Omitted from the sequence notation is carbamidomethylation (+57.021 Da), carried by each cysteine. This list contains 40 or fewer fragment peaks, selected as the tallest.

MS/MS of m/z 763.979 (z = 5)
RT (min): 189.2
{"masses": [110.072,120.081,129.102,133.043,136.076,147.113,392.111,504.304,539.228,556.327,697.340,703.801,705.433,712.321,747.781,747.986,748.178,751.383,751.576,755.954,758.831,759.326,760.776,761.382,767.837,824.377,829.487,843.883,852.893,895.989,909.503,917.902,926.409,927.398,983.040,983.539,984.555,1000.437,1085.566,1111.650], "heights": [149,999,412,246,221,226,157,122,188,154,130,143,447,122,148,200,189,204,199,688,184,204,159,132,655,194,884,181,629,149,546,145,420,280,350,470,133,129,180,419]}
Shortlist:
* EGSTHNWQHITDQIGM[Oxidation]FCFTGLKPEQVERLIK | 90%
Elemental formula: C168H259N47O51S2 | Share of listed intensity explained: 76% | Backbone bonds with an ion: 11 of 31 | Measured neutral mass: 3814.859 Da | Order taken from the database: E1-H9, I10-Q13, G21-K23, P24-I31
Peaks accounted for: 110.072 Imm-H, 120.081 Imm-F, 129.102 y1-H2O, 133.043 Imm-C(cam), 147.113 y1, 504.304 y13^3, 539.228 b9^2, 556.327 y9^2, 705.433 y12^2, 755.954 y13^2, 758.831 b13-H2O^2, 759.326 b13-NH3^2, 767.837 b13^2, 824.377 b14^2, 829.487 y14^2, 843.883 b15-H2O^2, 852.893 b15^2, 909.503 y15^2, 917.902 b16-NH3^2, 926.409 b16^2, 983.040 y16^2, 983.539 y16^2 M+1, 1111.650 y9

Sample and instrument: Sample: Homo sapiens. Sample details: method: Q Exactive, LC-MS/MS. The digesting enzyme was trypsin. Spectra were acquired by HCD fragmentation.